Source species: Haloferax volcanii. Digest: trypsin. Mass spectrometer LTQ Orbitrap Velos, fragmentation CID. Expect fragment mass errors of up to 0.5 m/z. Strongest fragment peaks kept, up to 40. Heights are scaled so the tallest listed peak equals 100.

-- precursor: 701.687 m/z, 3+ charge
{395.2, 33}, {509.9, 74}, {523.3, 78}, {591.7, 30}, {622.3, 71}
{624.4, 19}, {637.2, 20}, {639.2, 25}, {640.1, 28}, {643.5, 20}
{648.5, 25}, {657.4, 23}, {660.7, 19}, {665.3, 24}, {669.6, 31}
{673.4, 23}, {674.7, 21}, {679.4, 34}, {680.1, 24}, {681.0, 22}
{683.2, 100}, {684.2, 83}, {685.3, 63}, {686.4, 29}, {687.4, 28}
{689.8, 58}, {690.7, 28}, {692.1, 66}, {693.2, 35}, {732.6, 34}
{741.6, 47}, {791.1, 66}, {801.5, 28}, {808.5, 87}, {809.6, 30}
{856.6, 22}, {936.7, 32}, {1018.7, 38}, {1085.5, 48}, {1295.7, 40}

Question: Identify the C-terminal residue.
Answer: Arginine [R].

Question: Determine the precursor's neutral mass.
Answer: 2102.039 Da, the result of (m/z minus 1.00728) times 3.

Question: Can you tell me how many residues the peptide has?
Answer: Number of residues: 18.

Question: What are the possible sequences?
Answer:
  QVEESLGLNDPIWVQYGR - 0.99

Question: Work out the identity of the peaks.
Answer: 395.2 y(3) | 509.9 y(8)++ | 523.3 y(4) | 591.7 b(11)++ | 622.3 y(5) | 624.4 y(10)++ | 648.5 b(12)++ | 732.6 b(13)-H2O++ | 741.6 b(13)++ | 791.1 b(14)++ | 808.5 y(6) | 856.6 b(8) | 936.7 b(16)++ | 1018.7 y(8) | 1085.5 b(10) | 1295.7 b(12)

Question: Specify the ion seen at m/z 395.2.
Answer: For m/z 395.2, the assignment is y(3): the last 3 residues (YGR), charge 1+.

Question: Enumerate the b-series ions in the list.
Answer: b8, b10, b11, b12, b13, b14 and b16.